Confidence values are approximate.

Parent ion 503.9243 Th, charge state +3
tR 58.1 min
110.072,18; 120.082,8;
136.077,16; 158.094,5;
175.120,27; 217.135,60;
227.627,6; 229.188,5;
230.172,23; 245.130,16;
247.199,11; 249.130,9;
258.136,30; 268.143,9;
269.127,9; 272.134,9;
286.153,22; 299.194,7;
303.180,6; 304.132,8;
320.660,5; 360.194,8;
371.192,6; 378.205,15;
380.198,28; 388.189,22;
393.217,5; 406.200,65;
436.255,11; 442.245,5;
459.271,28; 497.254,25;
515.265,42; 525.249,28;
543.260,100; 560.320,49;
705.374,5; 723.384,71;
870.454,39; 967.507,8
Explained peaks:
b2	543.260
y6	723.384
internal-PF-CO	217.135
y5	560.320
a2	515.265
y7	870.454
y4	459.271
b2-H2O	525.249
y1	175.120
intact tag	230.172
y2-NH3	286.153
imm. H	110.072
imm. Y	136.077
internal-PF	245.130
b2++	272.134
y8	967.507
imm. F	120.082
y2	303.180
y1-NH3	158.094
y6-H2O	705.374
b3++	320.660
y4-NH3	442.245
Peptide call: (+229.16)-C(+57.02)H(+15.99)PFYTGVQR - fairly confident, 90%
Modified residues: a TMT 6/10/11-plex tag on the N-terminus, carbamidomethylation on C1 and oxidation on H2 | Elemental formula: C64[13C]4H101N18[15N]O18S | Theoretical neutral mass: 1508.7397 Da | Bonds covered: 7 of 9 | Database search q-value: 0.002 | Protein match: Large ribosomal subunit protein bL31 (rpmE, B8FZ78) | Species: Desulfitobacterium hafniense | Neutral mass: 1508.751 Da

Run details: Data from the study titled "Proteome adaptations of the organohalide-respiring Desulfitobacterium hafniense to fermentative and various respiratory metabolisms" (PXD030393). organism=Desulfitobacterium hafniense DCB-2. Recorded for this sample: strain: DCB-2; material: cells; extract: OFF-Gel peptide fraction; fraction: 12. enzyme=trypsin. Fragmentation was carried out by HCD, with Orbitrap Fusion Lumos as the instrument.